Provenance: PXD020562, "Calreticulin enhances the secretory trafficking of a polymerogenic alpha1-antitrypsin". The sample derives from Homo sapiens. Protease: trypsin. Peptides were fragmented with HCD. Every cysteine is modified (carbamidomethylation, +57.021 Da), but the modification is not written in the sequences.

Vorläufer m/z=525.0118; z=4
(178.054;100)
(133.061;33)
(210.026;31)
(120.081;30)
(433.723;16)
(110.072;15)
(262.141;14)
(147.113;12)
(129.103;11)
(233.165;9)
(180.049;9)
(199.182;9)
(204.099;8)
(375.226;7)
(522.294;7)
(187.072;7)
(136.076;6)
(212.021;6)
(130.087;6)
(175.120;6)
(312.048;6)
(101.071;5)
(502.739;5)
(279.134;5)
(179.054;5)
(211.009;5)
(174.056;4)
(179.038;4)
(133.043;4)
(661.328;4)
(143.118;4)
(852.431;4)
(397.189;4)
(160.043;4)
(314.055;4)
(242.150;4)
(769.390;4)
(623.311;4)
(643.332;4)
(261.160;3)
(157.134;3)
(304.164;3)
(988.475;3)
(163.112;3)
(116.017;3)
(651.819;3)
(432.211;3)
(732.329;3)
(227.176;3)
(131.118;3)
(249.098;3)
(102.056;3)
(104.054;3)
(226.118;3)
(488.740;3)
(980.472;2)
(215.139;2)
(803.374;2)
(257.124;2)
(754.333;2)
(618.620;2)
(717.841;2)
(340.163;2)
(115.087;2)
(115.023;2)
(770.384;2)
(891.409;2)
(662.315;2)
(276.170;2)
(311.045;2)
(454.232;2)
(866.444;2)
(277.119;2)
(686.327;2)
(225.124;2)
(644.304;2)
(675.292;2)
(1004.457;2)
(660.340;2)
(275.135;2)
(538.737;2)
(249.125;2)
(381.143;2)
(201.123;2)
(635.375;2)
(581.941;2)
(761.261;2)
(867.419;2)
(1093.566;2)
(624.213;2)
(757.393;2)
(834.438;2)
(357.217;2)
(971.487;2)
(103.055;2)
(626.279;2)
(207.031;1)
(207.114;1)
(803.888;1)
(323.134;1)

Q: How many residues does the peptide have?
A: Length: 17 residues.

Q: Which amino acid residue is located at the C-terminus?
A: Lysine, written K.

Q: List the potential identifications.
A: IIQHEMDHLQGCLFIDK [99%]

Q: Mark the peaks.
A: 101.07 immonium Q | 102.06 immonium E | 104.05 immonium M | 110.07 immonium H | 120.08 immonium F | 129.10 y1-H2O | 130.09 y1-NH3 | 133.04 immonium C(cam) | 147.11 y1 | 199.18 a2 | 227.18 b2 | 262.14 y2 | 357.22 y3-H2O | 375.23 y3 | 502.74 b8 2+ | 522.29 y4 | 623.31 b10 2+ | 635.38 y5 | 651.82 b11 2+ | 803.37 y13 2+ | 852.43 y7 | 867.42 b7 | 1004.46 b8 | 1093.57 y9

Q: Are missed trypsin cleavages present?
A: It has none.

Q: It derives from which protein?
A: Peptide deformylase, mitochondrial (PDF, Q9HBH1), residues 211 to 227.

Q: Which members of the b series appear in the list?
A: b2, b7, b8, b10 and b11.